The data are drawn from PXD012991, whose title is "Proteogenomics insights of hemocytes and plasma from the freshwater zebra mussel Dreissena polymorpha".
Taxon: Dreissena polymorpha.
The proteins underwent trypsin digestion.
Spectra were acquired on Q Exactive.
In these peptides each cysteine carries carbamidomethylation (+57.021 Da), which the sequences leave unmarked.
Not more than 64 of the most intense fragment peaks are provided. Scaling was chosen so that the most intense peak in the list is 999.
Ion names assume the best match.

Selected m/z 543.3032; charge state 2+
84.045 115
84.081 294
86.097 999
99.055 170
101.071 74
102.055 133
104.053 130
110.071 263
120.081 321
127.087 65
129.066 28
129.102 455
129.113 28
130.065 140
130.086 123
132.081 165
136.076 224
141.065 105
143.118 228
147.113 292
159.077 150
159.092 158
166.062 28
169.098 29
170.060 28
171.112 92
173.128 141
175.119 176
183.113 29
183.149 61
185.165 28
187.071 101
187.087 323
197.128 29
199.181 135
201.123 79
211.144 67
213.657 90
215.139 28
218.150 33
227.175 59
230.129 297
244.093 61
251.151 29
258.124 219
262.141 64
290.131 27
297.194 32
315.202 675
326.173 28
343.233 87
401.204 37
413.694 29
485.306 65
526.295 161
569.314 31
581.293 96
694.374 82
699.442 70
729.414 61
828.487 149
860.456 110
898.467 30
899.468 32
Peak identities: 84.045 (immonium E-H2O) | 84.081 (immonium K-NH3) | 86.097 (immonium L/I) | 102.055 (immonium E) | 129.102 (y1-H2O) | 130.086 (y1-NH3) | 147.113 (y1) | 159.092 (immonium W) | 201.123 (y2-NH3) | 218.150 (y2) | 230.129 (a2) | 258.124 (b2) | 297.194 (y3-H2O) | 315.202 (y3) | 401.204 (int(ETLG)) | 485.306 (y5) | 699.442 (y7) | 828.487 (y8)
Best hit: AWETLGIPAK
Estimated confidence: secure
Chemical formula: C51H80N12O14
Mass error: +0.1 ppm
Bond coverage: 6 of 9
Protein match: DnaJ homolog subfamily C member 2 (DPMN_004289, A0A9D4MQJ7)
Observed mass: 1084.592 Da
Order not fixed by the main ion series: A1-W2, T4-L5, G6-I7